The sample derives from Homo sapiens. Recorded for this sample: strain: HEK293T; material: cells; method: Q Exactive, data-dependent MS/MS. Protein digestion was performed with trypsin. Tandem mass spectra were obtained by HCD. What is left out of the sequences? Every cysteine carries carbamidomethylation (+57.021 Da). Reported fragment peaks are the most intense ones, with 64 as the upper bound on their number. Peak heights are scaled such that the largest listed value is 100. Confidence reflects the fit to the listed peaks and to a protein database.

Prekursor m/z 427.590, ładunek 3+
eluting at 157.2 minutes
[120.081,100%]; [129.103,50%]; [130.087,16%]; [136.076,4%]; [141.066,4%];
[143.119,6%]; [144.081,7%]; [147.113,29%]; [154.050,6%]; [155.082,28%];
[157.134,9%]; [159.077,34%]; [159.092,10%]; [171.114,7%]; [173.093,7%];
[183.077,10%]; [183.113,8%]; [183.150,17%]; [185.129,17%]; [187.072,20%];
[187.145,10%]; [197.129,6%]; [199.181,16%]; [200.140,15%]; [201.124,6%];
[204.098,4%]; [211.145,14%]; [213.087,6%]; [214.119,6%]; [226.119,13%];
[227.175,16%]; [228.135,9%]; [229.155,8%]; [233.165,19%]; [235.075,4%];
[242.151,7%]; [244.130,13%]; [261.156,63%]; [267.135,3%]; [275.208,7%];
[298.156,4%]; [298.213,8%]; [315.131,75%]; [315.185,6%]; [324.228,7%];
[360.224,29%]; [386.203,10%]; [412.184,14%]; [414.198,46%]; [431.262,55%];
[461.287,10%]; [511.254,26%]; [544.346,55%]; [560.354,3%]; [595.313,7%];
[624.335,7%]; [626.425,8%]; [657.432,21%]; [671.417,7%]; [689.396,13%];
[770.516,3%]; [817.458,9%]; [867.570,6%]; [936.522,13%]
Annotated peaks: 147.113 = y1, 261.156 = y2, 360.224 = y3, 431.262 = y4, 544.346 = y5, 657.432 = y6, 770.516 = y7, 867.570 = y8, 187.072 = b2, 315.131 = b3, 414.198 = b4, 511.254 = b5, 624.335 = b6, 129.103 = y1-H2O, 130.087 = y1-NH3, 244.130 = y2-NH3, 159.077 = a2, 386.203 = a4, 143.119 = int. AV-CO, 157.134 = int. LA-CO, 171.114 = int. AV, 183.150 = int. PI-CO, 185.129 = int. LA, 197.129 = int. VP, 199.181 = int. II-CO, 200.140 = int. QV-CO, 211.145 = int. PI, 214.119 = int. VN, 227.175 = int. II, 228.135 = int. QV, 298.213 = int. ILA, 324.228 = int. PII
Candidates:
1) DAQVPIILAVNK (confident)
Modifications: none | Elemental formula: C58H101N15O17 | Calculated mass: 1279.7500 Da | Explained intensity: 66% | Organism: Homo sapiens | Measured neutral mass: 1279.748 Da | Residues whose order the peaks leave open: D1-A2